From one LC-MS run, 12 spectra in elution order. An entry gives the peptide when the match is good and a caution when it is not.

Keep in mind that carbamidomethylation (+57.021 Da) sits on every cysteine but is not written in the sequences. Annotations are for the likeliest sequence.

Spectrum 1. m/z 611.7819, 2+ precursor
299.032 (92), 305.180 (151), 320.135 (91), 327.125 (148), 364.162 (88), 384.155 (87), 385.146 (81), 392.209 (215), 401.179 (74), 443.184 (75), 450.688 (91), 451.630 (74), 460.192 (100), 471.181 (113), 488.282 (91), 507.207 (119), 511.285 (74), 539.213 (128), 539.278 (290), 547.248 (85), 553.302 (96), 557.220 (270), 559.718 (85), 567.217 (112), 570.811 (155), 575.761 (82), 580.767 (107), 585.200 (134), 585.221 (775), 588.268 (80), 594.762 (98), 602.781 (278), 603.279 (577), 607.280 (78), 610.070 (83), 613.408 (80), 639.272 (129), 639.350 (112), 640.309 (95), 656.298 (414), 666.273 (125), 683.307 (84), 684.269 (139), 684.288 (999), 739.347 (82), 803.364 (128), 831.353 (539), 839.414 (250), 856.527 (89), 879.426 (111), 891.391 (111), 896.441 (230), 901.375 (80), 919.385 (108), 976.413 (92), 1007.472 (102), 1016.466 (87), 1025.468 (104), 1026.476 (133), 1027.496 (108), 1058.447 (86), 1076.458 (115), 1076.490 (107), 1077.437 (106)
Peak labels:
ion	m/z
y3 +GTK	305.180
y4 +S	392.209
y5 +F	539.278
y8 +SNV	839.414
y9 +G	896.441
y10 +E	1025.468
b3 +QS(-18.01)E	327.125
b4 +G	384.155
b5 +S	471.181
b6 +N	585.221
b7 +V	684.288
b8 +F	831.353
b11 +SGT	1076.458
y9-NH3	879.426
y10-H2O	1007.472
y11-H2O	1076.490
b6-H2O	567.217
b7-H2O	666.273
b9-NH3	901.375
b11-H2O	1058.447
a5	443.184
a7	656.298
a8	803.364
precursor-H2O++	602.781
precursor-NH3++	603.279
y10 M+1	1026.476
Proposed sequence: QS(-18.01)EGSNVFSGTK (0.65) or QSE(-18.01)GSNVFSGTK (0.25)
Same sequence; the site is what is uncertain.

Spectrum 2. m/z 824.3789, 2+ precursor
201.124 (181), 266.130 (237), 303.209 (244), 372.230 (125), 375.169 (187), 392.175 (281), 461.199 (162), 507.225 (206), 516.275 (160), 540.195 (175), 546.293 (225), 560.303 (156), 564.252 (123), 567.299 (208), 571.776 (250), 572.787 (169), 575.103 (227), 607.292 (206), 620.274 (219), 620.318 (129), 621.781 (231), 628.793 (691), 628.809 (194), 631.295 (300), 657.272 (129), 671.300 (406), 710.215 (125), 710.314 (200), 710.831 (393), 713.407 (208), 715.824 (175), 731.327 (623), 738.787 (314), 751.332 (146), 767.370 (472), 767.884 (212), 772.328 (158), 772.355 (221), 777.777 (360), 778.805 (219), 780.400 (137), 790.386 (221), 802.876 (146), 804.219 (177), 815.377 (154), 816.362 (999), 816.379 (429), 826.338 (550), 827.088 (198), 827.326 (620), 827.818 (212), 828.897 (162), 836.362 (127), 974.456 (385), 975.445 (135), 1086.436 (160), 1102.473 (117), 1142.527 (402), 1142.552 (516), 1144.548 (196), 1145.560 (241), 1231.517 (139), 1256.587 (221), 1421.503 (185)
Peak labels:
ion	m/z
y2 +RK	303.209
y4 +QD	546.293
y8	974.456
y10 +PA	1142.552
y10++	571.776
y11 +N	1256.587
y11++	628.793
b3 +DLY	392.175
b7	731.327
b10 +QQD	1102.473
b13++ +QDR	751.332
y6-NH3	772.355
y11-NH3++	620.274
b6-NH3	657.272
a2	201.124
precursor-H2O++	815.377
Proposed sequence: DLYNPAGQQDQDRK (0.99)

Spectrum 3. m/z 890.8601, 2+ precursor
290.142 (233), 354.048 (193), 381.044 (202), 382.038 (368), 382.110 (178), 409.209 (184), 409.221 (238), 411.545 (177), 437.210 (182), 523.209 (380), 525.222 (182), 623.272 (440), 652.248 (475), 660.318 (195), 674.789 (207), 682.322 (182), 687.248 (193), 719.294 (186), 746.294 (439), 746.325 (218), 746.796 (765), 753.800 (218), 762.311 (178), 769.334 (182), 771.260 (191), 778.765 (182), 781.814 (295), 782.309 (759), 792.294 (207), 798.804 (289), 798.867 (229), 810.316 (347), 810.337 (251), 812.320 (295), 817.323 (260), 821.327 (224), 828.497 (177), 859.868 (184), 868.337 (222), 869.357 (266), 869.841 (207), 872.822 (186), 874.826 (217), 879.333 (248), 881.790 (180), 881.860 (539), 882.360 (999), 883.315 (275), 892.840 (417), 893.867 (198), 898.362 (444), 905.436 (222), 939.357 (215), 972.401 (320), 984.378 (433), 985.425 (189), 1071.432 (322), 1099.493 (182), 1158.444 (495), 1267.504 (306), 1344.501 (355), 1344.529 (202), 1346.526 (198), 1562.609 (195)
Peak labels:
ion	m/z
y4	523.209
y5 +E	652.248
y7 +GT	810.337
y9 +SS	984.378
y10 +S	1071.432
y11 +S	1158.444
y13 +GE	1344.529
y14++ +F	746.294
y15 +A	1562.609
y15++	781.814
y16++ +A	817.323
b3 +FAA	290.142
b4 +F	437.210
b6 +GE	623.272
y7-CH4SO	746.325
y8-H2O	879.333
a4	409.221
precursor-H2O++	881.860
precursor-NH3++	882.360
y14++ M+1	746.796
Proposed sequence: FAAFGESSSSGTEM(+15.99)NN(+0.98)K (0.55) or FAAFGESSSSGTEM(+15.99)N(+0.98)NK (0.40)
Same sequence; the site is what is uncertain.

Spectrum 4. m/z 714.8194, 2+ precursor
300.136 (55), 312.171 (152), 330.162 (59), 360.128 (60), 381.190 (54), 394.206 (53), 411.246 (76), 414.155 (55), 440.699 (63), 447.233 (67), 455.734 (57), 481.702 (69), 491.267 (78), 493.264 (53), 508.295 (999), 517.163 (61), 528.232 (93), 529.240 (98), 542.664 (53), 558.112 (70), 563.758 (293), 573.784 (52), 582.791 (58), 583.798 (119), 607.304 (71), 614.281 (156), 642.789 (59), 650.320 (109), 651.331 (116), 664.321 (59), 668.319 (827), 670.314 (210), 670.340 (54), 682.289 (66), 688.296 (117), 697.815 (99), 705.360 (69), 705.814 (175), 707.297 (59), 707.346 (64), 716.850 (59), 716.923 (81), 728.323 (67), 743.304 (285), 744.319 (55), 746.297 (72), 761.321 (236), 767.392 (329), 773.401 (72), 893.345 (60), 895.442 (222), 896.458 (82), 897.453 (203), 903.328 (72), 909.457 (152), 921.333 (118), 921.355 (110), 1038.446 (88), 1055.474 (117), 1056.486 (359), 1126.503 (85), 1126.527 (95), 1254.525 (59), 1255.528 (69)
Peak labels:
ion	m/z
y2 +HR	312.171
y3 +V	411.246
y4 +P	508.295
y5 +C	668.319
y6 +V	767.392
y7 +Q	895.442
y8 +C	1055.474
y9 +A	1126.527
y9++	563.758
y10++ +T	614.281
y11++ +G	642.789
b8	761.321
b9 +C	921.355
b12 +PVH	1254.525
y4-NH3	491.267
y8-NH3	1038.446
b8-H2O	743.304
b9-H2O	903.328
precursor-H2O++	705.814
int ACQ	360.128
b12 M+1	1255.528
Proposed sequence: GSGTACQVCPVHR (0.99)

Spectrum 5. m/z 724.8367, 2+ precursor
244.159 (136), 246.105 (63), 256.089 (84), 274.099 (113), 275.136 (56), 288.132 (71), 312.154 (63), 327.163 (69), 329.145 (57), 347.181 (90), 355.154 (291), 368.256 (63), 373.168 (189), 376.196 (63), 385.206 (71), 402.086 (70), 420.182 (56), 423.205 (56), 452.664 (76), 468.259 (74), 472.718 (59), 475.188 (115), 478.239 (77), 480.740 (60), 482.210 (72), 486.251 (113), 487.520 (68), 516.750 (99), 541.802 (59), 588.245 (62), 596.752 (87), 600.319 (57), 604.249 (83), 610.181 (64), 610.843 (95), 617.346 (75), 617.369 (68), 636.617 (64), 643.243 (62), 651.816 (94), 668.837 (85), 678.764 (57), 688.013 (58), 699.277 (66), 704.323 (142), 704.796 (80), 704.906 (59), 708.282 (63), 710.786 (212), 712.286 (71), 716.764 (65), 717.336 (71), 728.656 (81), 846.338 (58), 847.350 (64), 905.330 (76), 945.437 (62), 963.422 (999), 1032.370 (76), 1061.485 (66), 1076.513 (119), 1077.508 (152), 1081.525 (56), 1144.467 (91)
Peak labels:
ion	m/z
y7	963.422
y7++	482.210
y8 +I	1076.513
b3 +GDT	274.099
b4 +V	373.168
b5 +I	486.251
y3-NH3	420.182
b3-H2O	256.089
b4-H2O	355.154
a3	246.105
y8 M+1	1077.508
Proposed sequence: GDTVIPYHEDFR (0.45)

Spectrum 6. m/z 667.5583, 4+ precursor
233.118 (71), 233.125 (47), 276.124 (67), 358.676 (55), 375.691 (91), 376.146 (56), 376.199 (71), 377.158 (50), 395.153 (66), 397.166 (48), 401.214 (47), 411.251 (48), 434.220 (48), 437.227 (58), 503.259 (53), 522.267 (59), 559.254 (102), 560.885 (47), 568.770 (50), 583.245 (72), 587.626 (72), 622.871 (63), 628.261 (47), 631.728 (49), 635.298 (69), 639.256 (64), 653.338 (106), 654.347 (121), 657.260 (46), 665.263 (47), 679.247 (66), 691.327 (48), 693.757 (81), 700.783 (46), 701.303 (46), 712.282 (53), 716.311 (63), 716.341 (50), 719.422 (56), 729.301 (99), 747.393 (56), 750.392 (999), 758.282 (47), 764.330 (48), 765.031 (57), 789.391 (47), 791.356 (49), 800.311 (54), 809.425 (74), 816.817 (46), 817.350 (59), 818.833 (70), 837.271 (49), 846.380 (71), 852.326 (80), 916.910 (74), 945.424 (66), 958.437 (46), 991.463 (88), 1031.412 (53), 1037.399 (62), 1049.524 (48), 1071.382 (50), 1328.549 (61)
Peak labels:
ion	m/z
y3 +VHR	411.251
y5 +NQ	653.338
y6 +P	750.392
b3 +PYD	376.146
b6 +SSE	679.247
b9 +DDK	1037.399
b11++ +EY	665.263
b14++ +VGF	816.817
y4-NH3	522.267
a2	233.125
Proposed sequence: PYDSSEDDKEYVGFATLPNQVHR (0.75)

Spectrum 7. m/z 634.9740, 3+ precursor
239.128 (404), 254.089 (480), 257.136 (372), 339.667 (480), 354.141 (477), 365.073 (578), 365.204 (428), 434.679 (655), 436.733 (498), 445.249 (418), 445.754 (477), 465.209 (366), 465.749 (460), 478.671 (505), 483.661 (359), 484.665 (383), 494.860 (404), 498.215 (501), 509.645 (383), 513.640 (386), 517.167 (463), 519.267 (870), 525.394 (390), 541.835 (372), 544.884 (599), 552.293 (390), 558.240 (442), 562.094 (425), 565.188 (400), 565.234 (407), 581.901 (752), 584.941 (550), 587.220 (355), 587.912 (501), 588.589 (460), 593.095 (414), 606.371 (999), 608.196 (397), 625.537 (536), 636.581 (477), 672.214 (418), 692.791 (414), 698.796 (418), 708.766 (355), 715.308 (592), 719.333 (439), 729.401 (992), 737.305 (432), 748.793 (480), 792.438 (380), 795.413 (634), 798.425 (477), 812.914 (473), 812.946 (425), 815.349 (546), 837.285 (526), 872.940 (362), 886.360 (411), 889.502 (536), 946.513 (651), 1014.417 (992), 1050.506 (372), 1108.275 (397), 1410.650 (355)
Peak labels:
ion	m/z
y4	606.371
y5 +W	792.438
y6 +P	889.502
y6++	445.249
y7 +G	946.513
b8	886.360
b10 +AG	1014.417
b13 +PWL	1410.650
y6-NH3++	436.733
y14-NH3++	812.914
b8-H2O++	434.679
Proposed sequence: CTTDHISAAGPWLK(+43.01)FR (0.40)

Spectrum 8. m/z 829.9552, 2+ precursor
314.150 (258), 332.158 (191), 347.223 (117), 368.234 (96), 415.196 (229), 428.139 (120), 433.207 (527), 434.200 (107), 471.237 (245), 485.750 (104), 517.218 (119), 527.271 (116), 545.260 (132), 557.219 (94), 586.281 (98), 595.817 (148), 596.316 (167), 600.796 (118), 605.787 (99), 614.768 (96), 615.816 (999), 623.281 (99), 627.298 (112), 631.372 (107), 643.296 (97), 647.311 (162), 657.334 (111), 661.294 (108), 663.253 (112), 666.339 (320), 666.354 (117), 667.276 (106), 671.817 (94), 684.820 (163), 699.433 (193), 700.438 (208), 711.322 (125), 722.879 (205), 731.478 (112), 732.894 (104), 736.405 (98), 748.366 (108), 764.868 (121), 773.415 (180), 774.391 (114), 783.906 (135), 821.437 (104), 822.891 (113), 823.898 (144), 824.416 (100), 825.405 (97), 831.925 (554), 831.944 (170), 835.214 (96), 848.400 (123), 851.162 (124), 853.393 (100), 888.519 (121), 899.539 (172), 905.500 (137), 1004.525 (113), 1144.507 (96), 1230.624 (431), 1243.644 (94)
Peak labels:
ion	m/z
y3 +SLK	347.223
y7	699.433
y9 +SL	899.539
y15++	773.415
y14-NH3++	736.405
b5-H2O	527.271
precursor-NH3++	821.437
Proposed sequence: LGTLCSQSLPLAASLK (0.30)

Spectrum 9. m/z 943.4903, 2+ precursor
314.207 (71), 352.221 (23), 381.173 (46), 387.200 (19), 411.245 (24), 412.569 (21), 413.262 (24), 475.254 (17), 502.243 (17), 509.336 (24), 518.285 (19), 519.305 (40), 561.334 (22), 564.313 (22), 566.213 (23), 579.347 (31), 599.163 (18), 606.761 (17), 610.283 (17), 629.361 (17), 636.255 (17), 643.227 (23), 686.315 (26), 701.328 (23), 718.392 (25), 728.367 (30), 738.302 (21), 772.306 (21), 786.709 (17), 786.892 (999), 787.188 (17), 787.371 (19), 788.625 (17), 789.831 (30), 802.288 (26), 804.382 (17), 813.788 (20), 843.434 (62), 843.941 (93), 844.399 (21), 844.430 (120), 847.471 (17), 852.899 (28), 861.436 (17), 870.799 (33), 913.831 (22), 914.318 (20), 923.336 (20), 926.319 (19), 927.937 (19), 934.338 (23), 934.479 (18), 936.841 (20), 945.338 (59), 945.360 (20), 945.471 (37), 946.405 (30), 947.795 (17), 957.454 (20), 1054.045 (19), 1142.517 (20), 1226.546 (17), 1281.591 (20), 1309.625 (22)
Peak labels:
ion	m/z
y5	519.305
y7 +AQ	718.392
y15++	786.892
y16++ +L	843.434
b3 +SLL	314.207
b6 +PPA	579.347
y6-H2O	629.361
b6-H2O	561.334
precursor-H2O++	934.479
y16++ M+1	843.941
Proposed sequence: SLLPPATEEMVAQSSVVK (0.50)

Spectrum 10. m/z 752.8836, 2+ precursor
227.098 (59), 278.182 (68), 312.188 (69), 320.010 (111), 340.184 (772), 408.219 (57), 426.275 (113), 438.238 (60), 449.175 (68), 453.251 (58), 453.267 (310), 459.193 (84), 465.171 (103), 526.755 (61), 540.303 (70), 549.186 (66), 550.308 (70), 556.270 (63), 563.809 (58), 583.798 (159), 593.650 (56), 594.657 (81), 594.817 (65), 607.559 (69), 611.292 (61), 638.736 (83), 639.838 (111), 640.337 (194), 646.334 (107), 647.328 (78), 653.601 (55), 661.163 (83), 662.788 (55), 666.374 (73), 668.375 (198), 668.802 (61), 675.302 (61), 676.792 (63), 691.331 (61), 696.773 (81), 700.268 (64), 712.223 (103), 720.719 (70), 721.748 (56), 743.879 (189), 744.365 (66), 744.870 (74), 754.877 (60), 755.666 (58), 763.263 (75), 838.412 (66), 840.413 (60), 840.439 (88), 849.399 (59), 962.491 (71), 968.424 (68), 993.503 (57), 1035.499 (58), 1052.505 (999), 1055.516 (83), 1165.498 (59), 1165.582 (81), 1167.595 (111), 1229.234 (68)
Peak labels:
ion	m/z
y5	668.375
y9	1052.505
y9++	526.755
y10 +L	1165.582
y11++ +I	639.838
b2 +PE	227.098
b3 +I	340.184
b4 +L	453.267
a3	312.188
precursor-H2O++	743.879
precursor-NH3++	744.365
precursor-NH3++ M+1	744.870
Proposed sequence: PEILPDGDHDLKR (0.90)

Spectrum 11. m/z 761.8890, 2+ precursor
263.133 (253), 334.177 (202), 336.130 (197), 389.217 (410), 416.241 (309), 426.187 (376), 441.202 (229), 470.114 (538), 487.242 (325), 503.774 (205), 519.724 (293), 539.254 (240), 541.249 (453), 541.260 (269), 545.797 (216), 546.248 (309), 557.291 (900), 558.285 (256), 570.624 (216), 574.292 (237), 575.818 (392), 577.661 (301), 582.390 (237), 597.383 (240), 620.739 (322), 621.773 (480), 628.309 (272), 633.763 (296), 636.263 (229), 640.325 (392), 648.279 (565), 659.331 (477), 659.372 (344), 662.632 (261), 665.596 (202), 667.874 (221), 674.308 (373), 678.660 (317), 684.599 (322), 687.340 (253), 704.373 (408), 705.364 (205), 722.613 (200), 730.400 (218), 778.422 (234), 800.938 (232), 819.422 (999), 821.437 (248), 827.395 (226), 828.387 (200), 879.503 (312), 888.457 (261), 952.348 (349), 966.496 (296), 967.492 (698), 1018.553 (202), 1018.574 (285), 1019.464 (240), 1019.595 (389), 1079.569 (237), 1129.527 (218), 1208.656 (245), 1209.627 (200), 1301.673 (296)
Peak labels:
ion	m/z
y7	819.422
y8 +F	966.496
y9 +L	1079.569
b5	557.291
b6 +F	704.373
y6-NH3	705.364
b4-H2O	426.187
b6-NH3	687.340
Proposed sequence: N(+0.98)SLQLFPNYNLAK (0.20) or NSLQ(+0.98)LFPNYNLAK (0.05)
Same sequence; the site is what is uncertain.

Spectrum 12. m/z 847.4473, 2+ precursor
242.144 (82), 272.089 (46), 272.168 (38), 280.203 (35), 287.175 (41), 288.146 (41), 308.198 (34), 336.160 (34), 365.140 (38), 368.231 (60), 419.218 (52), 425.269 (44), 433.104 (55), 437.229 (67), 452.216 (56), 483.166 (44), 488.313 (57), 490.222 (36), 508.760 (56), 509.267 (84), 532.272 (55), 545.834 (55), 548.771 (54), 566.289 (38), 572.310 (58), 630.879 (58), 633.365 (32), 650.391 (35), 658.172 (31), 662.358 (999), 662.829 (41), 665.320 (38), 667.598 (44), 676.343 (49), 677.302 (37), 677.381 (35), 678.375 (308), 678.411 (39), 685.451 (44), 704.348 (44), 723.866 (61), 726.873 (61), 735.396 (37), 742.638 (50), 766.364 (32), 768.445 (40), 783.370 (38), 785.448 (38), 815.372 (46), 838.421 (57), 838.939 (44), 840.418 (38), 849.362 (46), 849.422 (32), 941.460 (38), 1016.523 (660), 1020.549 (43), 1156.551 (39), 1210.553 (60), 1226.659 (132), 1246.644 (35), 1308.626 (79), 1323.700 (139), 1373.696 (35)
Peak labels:
ion	m/z
y2 +PR	272.168
y9	1016.523
y9++	508.760
y11 +PI	1226.659
y12 +P	1323.700
y12++	662.358
y13++ +E	726.873
b2 +LQ	242.144
b6	678.375
y3-NH3	368.231
precursor-NH3++	838.939
Proposed sequence: LQEPPIPGWAGYLPR (0.80)

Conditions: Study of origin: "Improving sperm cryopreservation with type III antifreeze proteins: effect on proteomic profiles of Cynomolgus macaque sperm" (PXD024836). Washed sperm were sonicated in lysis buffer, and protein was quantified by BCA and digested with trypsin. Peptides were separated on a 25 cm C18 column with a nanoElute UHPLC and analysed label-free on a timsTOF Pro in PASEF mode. Sample conditions: organism: Macaca fascicularis; material: sperm. Proteins were subjected to digestion with trypsin. The mass spectrometer was timsTOF Pro.